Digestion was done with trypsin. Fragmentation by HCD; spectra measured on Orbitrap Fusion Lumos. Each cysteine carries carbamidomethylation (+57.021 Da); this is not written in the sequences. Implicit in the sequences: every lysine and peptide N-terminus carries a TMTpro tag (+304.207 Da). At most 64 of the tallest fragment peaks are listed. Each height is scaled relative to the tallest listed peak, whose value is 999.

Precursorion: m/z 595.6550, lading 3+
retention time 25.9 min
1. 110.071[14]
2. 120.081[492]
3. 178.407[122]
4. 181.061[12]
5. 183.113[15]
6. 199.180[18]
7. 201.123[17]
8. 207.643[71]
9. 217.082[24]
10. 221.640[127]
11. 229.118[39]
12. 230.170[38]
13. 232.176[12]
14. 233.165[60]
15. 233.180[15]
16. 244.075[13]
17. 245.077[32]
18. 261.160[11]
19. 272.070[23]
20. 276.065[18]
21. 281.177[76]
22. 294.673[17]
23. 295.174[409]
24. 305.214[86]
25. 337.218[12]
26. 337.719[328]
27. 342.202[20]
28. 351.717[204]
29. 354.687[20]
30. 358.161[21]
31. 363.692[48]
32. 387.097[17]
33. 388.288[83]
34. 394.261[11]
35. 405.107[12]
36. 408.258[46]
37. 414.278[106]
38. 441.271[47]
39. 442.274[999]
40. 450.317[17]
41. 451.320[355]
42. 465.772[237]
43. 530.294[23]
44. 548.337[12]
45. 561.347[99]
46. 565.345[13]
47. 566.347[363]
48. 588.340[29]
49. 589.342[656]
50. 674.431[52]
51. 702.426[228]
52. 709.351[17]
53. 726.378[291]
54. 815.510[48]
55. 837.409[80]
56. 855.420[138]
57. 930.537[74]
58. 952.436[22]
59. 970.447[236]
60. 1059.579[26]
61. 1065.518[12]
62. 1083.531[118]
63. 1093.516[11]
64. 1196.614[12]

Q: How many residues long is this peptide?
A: Residue count: 9.

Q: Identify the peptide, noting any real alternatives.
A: {"HFILDECDK": "high"}

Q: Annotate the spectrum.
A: 110.07 H immonium, 120.08 F immonium, 201.12 int(LD-28), 217.08 int(DE-28), 221.64 b1^2, 229.12 int(LD), 233.17 int(FI-28), 245.08 int(DE), 261.16 int(FI), 276.07 int(CD), 295.17 b2^2, 305.21 tag ion, 342.20 int(ILD), 351.72 b3^2, 354.69 y3-18^2, 358.16 int(LDE), 363.69 y3^2, 387.10 int(DEC-18), 405.11 int(DEC), 408.26 b4^2, 414.28 a1, 442.27 b1, 451.32 y1, 465.77 b5^2, 530.29 b6^2, 548.34 y2-18, 561.35 a2, 566.35 y2, 589.34 b2, 674.43 a3, 702.43 b3, 709.35 y3-17, 726.38 y3, 815.51 b4, 837.41 y4-18, 855.42 y4, 930.54 b5, 952.44 y5-18, 970.45 y5, 1059.58 b6, 1065.52 y6-18, 1083.53 y6, 1196.61 y7

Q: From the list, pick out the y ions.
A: y1, y2, y3, y4, y5, y6 and y7.

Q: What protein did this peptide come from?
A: Spliceosome RNA helicase DDX39B (DDX39B, Q13838), residues 192 to 200.